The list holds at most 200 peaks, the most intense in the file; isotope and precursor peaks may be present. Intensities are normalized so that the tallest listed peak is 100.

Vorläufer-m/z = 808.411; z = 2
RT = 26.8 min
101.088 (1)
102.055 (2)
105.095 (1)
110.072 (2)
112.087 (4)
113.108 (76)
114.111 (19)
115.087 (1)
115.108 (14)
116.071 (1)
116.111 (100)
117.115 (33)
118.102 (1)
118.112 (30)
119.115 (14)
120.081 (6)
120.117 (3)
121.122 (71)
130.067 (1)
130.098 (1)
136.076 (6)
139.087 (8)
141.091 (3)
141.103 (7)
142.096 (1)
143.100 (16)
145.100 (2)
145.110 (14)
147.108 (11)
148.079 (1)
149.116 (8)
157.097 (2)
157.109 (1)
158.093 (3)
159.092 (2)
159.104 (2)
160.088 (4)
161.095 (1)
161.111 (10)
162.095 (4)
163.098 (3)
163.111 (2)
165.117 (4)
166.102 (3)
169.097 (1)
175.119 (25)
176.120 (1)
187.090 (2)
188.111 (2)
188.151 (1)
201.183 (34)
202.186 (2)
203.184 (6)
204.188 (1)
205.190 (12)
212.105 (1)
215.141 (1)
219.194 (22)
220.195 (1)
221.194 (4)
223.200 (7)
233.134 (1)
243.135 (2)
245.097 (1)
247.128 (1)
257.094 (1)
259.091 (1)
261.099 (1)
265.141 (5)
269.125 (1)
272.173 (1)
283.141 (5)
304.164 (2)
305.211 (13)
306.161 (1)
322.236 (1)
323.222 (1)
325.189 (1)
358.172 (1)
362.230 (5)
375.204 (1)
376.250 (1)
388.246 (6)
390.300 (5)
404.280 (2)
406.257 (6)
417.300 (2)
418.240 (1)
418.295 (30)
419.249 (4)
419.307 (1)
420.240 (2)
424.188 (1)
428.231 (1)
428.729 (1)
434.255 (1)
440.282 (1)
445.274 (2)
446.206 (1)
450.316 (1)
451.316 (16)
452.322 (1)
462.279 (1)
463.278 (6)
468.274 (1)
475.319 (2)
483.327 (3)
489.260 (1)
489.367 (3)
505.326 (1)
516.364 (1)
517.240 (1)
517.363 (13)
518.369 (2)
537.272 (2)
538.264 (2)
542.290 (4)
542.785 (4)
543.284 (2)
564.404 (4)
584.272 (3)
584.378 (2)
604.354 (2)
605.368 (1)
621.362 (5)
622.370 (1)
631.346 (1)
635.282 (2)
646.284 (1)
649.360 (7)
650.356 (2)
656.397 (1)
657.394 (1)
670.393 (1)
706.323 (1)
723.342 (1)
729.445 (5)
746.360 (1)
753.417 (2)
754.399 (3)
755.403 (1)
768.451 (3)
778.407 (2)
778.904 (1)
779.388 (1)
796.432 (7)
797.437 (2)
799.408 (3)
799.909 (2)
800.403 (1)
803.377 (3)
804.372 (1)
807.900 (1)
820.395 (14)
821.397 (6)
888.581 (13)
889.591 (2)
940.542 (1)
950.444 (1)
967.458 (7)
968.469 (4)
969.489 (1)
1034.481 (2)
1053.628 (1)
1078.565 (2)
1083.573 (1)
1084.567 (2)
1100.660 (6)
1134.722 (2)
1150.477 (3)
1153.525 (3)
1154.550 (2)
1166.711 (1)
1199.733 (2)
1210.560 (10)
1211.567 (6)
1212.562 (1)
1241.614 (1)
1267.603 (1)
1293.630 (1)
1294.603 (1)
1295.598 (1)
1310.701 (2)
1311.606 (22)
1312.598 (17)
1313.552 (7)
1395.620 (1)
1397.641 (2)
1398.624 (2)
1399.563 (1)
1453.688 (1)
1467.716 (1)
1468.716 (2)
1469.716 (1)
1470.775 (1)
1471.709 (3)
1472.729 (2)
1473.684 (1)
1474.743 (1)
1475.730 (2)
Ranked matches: {"[iTRAQ8plex]-TGWFPANYAER": "firm"}
Molecular formula: C68[13C]7H106N19[15N]O20; Bonds covered: 9 of 10; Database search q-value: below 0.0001; Protein match: Intersectin-1 (A0A3Q1HZS5); Precursor neutral mass: 1614.807 Da
Fragment annotation:
102.055  E immonium
112.087  R-NH3 immonium
113.108  reporter
114.111  reporter
115.108  reporter
116.111  reporter
117.115  reporter
118.102  reporter
118.112  reporter
119.115  reporter
120.117  reporter
121.122  reporter
136.076  Y immonium
157.109  y1-H2O
158.093  y1-NH3
159.092  W immonium
175.119  y1
176.120  y1 isotope
283.141  int. PAN
304.164  y2
305.211  whole tag
358.172  y3-NH3
375.204  y3
406.257  b1
445.274  b2-H2O
446.206  int. PANY
463.278  b2
517.240  int. PANYA
538.264  y4
621.362  a3
622.370  a3 isotope
631.346  b3-H2O
635.282  y5-NH3
646.284  int. PANYAE
649.360  b3
706.323  y6-NH3
723.342  y6
778.407  b4-H2O
796.432  b4
797.437  b4 isotope
799.408  precursor-H2O 2+
799.909  precursor-H2O 2+ isotope
803.377  y7-NH3
820.395  y7
821.397  y7 isotope
950.444  y8-NH3
967.458  y8
968.469  y8 isotope
1078.565  b7
1153.525  y9
1210.560  y10
1211.567  y10 isotope
1212.562  y10 2nd isotope
1241.614  b8
Further peaks fit a co-eluting peptide: [iTRAQ8plex]-IVPDPNIIK[iTRAQ8plex] (2+, m/z 809.01): y1 451.316, b2 517.363, y2 564.404, b4 729.445, y5 888.581, b6 940.542, b7 1053.628, y7 1100.660, b8 1166.711, y8 1199.733

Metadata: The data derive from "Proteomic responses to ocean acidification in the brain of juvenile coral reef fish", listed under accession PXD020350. The sample comes from Acanthochromis polyacanthus. Conditions of this sample: material: whole brain; time: juvenile, 5 weeks old; extract: protein, tryptic peptides, SCX fractionated; mixed channels: control and elevated CO2 (short-term, long-term, inter-generational) for sensitive and tolerant parental phenotypes. Digestion protease: trypsin. The instrument in this experiment was Q Exactive HF.